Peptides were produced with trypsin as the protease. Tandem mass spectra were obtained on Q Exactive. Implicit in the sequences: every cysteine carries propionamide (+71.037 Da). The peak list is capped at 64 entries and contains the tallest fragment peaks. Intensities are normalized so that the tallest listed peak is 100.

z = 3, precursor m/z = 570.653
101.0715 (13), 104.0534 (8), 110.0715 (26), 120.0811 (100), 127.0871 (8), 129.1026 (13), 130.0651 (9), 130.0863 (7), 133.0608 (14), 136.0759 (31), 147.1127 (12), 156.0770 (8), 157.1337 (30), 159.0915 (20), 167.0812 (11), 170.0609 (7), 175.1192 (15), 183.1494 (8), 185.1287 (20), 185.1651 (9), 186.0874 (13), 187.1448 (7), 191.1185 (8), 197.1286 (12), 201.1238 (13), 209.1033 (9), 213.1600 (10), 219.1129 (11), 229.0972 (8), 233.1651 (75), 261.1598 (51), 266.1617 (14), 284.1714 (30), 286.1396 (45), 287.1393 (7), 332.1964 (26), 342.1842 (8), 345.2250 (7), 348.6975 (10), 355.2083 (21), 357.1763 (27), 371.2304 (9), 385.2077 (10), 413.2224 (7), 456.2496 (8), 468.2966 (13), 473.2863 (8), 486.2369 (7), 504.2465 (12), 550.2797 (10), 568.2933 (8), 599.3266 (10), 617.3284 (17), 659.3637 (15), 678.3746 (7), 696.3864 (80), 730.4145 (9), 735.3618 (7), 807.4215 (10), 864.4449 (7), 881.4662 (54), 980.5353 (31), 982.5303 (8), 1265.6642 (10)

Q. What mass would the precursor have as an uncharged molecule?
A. From (m/z − 1.00728) × 3 we get 1708.937 Da.

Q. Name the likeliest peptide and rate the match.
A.
1. IFAIGDIVGQPMLAHK - very high

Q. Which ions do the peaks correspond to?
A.
120.0811 → F immonium
696.3864 → y6+
233.1651 → a2+
881.4662 → y8+
261.1598 → b2+
286.1396 → int IGD
980.5353 → y9+
157.1337 → int AI-CO
284.1714 → y2+
357.1763 → int AIGD
110.0715 → H immonium
332.1964 → b3+
355.2083 → y3+
185.1287 → int AI
617.3284 → b6+
266.1617 → y2-H2O+
129.1026 → y1-H2O+
468.2966 → y4+
101.0715 → Q immonium
186.0874 → int GQ
147.1127 → y1+
219.1129 → int FA
348.6975 → y6++
807.4215 → y7-NH3+
550.2797 → int PMLAH
1265.6642 → y12+
385.2077 → int GDIV
213.1600 → int IV
730.4145 → b7+
185.1651 → int IV-CO
209.1033 → int AH
104.0534 → M immonium
342.1842 → int PML
191.1185 → int FA-CO
864.4449 → y8-NH3+
130.0863 → y1-NH3+
413.2224 → int PMLA

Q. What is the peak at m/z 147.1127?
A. The peak at m/z 147.1127 comes from y1+, that is, the last residue (K), charge 1+.

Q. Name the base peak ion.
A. You are looking at F immonium at m/z 120.0811, which corresponds to the immonium ion of phenylalanine.